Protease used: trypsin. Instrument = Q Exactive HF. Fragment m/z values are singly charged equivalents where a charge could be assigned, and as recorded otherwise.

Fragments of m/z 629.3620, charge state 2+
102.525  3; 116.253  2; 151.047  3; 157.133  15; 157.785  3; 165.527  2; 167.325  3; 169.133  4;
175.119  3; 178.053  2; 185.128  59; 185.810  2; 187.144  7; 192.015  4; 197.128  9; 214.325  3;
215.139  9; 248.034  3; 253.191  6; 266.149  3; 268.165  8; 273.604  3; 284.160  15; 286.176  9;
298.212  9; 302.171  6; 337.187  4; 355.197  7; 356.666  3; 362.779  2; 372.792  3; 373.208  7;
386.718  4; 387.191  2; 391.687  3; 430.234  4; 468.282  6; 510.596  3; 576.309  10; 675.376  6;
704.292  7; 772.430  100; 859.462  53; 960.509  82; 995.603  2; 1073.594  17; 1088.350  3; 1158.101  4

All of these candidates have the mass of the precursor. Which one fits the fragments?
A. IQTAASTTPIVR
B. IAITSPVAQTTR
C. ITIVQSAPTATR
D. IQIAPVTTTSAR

Selected: B, IAITSPVAQTTR.

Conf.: 0.99
Annotated peaks: 157.13: a2, 169.13: internal PV-CO, 175.12: y1, 185.13: b2, 187.14: internal IT-CO, 197.13: internal PV, 215.14: internal IT, 266.15: internal SPV-H2O, 268.17: internal PVA, 284.16: internal SPV, 286.18: internal AIT, 298.21: b3, 302.17: internal ITS, 355.20: internal SPVA, 373.21: internal AITS, 386.72: y7++, 430.23: y8++, 468.28: b5-H2O, 576.31: y5, 675.38: y6, 772.43: y7, 859.46: y8, 960.51: y9, 1073.59: y10